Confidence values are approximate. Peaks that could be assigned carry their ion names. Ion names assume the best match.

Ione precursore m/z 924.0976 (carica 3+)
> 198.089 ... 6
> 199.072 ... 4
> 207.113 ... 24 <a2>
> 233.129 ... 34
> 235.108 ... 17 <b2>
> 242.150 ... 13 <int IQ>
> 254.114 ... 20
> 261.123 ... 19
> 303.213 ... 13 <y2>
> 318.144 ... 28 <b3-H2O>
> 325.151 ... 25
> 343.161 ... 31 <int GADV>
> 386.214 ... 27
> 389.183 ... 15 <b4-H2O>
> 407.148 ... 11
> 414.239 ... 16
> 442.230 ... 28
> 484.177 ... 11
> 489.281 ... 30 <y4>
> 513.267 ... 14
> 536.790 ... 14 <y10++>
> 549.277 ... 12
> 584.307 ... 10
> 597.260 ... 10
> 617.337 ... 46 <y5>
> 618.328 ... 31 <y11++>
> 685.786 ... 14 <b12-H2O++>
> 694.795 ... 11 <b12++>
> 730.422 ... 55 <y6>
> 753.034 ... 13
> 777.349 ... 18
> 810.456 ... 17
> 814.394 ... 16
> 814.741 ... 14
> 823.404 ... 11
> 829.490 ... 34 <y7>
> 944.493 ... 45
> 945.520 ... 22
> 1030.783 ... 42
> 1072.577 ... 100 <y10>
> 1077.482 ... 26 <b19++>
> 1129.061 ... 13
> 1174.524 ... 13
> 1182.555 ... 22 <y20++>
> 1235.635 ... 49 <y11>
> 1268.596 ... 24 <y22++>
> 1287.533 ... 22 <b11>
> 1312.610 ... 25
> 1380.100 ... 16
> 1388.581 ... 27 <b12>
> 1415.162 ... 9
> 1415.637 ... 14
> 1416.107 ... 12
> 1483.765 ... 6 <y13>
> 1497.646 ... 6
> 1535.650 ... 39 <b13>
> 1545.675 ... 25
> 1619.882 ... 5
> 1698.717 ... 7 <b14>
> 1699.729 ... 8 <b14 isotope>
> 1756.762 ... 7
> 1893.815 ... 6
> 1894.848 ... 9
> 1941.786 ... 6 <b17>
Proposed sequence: FSTASDMRFEDTFYGADVIQGERK
Confidence: 99%
PTMs: none
Monoisotopic mass: 2769.2704 Da
Precursor mass error: +0.2 ppm
Bond coverage: 11 of 23
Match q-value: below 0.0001
Protein: Lysine-specific demethylase 4C (Kdm4c, Q8VCD7)
Residues: 996-1019
Taxon: Mus musculus
Order taken from the database: F1-S2, T3-A4, S5-D11, G15-D17, G21-E22, R23-K24

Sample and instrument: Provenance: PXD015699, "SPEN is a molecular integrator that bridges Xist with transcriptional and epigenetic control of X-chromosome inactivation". The specimen is from Mus musculus. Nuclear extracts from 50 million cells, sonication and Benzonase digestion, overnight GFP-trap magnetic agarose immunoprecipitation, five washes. Digested with trypsin. Fragmentation by HCD; spectra measured on Q Exactive HF-X.